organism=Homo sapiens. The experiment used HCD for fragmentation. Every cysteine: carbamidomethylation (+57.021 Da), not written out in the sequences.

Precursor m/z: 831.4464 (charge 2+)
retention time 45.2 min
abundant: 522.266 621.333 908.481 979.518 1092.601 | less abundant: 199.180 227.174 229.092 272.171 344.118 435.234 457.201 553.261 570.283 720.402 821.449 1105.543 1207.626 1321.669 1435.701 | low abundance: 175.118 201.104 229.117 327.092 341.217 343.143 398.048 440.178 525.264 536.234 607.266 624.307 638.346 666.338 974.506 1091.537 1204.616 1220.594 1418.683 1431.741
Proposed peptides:
#1 LLNNDLASTVVSYPR (confidence 99%)
PTMs: none
Molecular formula: C73H120N20O24
Intensity explained: 85%
Backbone bonds with an ion: 13 of 14
Protein: 2-amino-3-carboxymuconate-6-semialdehyde decarboxylase (ACMSD, Q8TDX5)
Location: 95-109
Taxon: Homo sapiens
Residues the ladder does not order: none
Marked peaks: [(979.518, "y9"), (908.481, "y8"), (1092.601, "y10"), (522.266, "y4"), (621.333, "y5"), (272.171, "y2"), (1207.626, "y11"), (821.449, "y7"), (199.180, "a2"), (344.118, "NND internal"), (1321.669, "y12"), (227.174, "b2"), (1435.701, "y13"), (720.402, "y6"), (435.234, "y3"), (553.261, "b5-NH3"), (570.283, "b5"), (229.092, "NN internal"), (457.201, "LNND internal"), (666.338, "b6-NH3"), (341.217, "b3"), (175.118, "y1"), (229.117, "DL internal"), (1418.683, "y13-NH3")]